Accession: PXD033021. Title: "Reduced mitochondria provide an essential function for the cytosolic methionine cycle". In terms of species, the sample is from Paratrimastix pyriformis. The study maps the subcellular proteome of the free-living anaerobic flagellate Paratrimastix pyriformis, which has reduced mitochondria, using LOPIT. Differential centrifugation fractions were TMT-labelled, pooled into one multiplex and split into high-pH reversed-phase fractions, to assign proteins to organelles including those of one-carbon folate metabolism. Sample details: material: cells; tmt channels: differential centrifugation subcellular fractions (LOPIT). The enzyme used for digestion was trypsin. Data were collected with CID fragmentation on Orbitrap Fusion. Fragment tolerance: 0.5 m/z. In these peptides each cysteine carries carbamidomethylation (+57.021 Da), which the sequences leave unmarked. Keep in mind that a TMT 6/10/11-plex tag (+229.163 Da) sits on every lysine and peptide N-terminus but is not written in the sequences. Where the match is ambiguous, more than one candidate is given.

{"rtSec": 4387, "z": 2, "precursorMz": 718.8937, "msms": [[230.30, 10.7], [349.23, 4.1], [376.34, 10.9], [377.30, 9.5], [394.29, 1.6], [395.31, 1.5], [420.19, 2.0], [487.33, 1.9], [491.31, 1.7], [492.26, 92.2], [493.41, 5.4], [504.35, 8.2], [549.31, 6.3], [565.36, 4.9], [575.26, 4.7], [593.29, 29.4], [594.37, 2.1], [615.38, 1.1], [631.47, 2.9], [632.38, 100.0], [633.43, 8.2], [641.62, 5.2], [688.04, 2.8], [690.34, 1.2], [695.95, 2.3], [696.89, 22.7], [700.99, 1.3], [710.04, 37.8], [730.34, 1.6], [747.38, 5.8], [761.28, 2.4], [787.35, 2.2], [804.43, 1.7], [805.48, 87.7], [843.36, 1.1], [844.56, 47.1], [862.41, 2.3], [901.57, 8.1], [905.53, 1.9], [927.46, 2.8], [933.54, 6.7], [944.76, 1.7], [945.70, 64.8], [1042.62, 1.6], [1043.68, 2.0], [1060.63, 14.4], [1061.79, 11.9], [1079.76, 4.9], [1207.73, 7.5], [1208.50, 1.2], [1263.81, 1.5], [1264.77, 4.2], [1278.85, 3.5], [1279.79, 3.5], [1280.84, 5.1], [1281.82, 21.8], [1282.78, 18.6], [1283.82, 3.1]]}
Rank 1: FDTPDGAQK
How sure: 99%
Mods: only the fixed ones; Precursor error: +1.1 ppm; Intensity explained: 77%; Source protein: Lupus La protein (PAPYR_6910, A0ABQ8UE43); Protein positions: 254-262; Measured neutral mass: 1435.773 Da
Explained peaks: 349.23 [a1]; 376.34 [y1]; 377.30 [b1]; 492.26 [b2]; 493.41 [b2 iso1]; 504.35 [y2]; 565.36 [a3]; 593.29 [b3]; 594.37 [b3 iso1]; 632.38 [y4]; 633.43 [y4 iso1]; 710.04 [precursor-H2O(2+)]; 747.38 [y5]; 787.35 [b5-H2O]; 805.48 [b5]; 844.56 [y6]; 862.41 [b6]; 933.54 [b7]; 945.70 [y7]; 1042.62 [y8-H2O]; 1060.63 [y8]; 1061.79 [y8 iso1]